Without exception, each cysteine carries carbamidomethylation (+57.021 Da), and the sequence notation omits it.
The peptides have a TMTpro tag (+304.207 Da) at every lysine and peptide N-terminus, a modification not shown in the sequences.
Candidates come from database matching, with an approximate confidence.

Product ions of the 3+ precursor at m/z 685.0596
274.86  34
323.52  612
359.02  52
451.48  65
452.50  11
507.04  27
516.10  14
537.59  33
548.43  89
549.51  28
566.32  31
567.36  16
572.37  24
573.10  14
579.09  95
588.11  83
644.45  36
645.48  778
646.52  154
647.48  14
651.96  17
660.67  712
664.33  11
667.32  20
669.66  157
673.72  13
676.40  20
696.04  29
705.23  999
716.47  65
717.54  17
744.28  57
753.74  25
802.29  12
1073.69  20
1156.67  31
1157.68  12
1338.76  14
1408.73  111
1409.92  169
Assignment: VFLDFFTYAPPK, confident
Elemental formula: C90[13C]14H151N15[15N]4O23
Monoisotopic mass: 2052.1581 Da
Mass error: -0.6 ppm
Source protein: Pumilio homolog 3 (PUM3, Q15397)
Species: Homo sapiens
Precursor neutral mass: 2052.157 Da
Stretches of unproven order: V1-F6
What each peak is:
274.86 → y2++
323.52 → y3++
359.02 → y4++
451.48 → y1
452.50 → y1 iso1
537.59 → b6++
548.43 → y2
549.51 → y2 iso1
579.09 → b7-H2O++
588.11 → b7++
645.48 → y3
660.67 → b8-H2O++
669.66 → b8++
705.23 → b9++
716.47 → y4
717.54 → y4 iso1
753.74 → b10++
1073.69 → b6
1156.67 → b7-H2O
1157.68 → b7-H2O iso1
1408.73 → b9

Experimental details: Taxonomy: Homo sapiens. Sample conditions: material: cultured cells; health: pancreatic ductal adenocarcinoma (KRAS mutant); extract: total peptides (global proteome); multiplexed conditions: SCH772984 1 uM vs vehicle (DMSO), 1 h and 24 h; fraction: 16. Cleavage enzyme: trypsin. Instrument and fragmentation method: Orbitrap Fusion Lumos, CID. Low-resolution MS/MS; allow 0.5 m/z on fragment masses.